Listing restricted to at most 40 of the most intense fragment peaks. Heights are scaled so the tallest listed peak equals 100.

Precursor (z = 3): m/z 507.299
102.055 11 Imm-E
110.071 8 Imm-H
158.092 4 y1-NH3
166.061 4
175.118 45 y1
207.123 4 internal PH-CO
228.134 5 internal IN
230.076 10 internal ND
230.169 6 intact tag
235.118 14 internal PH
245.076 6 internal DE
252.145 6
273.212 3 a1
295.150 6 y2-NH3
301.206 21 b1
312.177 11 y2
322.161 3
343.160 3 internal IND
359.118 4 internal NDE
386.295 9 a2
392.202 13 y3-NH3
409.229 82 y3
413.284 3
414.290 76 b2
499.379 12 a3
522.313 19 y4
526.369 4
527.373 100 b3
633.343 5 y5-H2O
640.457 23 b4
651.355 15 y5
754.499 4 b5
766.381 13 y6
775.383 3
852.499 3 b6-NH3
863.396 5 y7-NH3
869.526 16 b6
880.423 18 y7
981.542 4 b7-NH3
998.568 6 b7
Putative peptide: (tmt)-ALIINDELPHR
Estimated confidence: almost certain, 99%
Modified residues: a TMT 6/10/11-plex tag on the N-terminus
Explained intensity: 96%
From protein: Flavin-containing monooxygenase (NEMVEDRAFT_v1g185021, A7S2Z9)
Position in protein: 273-283
Organism: Nematostella vectensis
Residues whose order the peaks leave open: none

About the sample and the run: Material from Nematostella vectensis was analysed. Digestion: trypsin. Run on Q Exactive.